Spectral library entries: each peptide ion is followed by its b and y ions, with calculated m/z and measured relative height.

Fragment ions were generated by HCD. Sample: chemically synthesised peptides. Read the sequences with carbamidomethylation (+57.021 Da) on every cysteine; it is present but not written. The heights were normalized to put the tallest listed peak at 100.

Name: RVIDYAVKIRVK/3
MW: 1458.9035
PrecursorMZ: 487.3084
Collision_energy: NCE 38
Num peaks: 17
147.113 6 y1
256.177 3 b2
322.234 7 y5++
369.261 6 b3
371.769 3 y6++
402.282 6 y3
407.287 2 y7++
484.288 100 b4
488.819 2 y8++
515.366 54 y4
607.872 2 b10++
643.461 61 y5
647.351 49 b5
718.388 42 b6
742.530 28 y6
813.567 9 y7
817.457 7 b7

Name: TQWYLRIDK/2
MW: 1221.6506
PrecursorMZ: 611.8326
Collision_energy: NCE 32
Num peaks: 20
147.113 10 y1
230.114 83 b2
262.140 8 y2
375.224 3 y3
404.240 1 y6++
416.193 9 b3
424.724 1 b6++
497.279 13 y7++
531.325 11 y4
538.780 1 b8++
561.309 5 y8++
579.256 2 b4
644.409 21 y5
692.340 1 b5
807.472 42 y6
848.441 9 b6
961.525 2 b7
993.552 100 y7
1076.552 7 b8
1121.610 1 y8

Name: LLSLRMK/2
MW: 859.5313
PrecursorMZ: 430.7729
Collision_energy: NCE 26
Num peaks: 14
147.113 2 y1
227.175 15 b2
278.153 1 y2
292.200 1 b5++
314.207 1 b3
317.689 5 y5++
357.720 1 b6++
374.231 12 y6++
434.254 2 y3
547.338 5 y4
583.393 1 b5
634.370 100 y5
714.433 2 b6
747.455 20 y6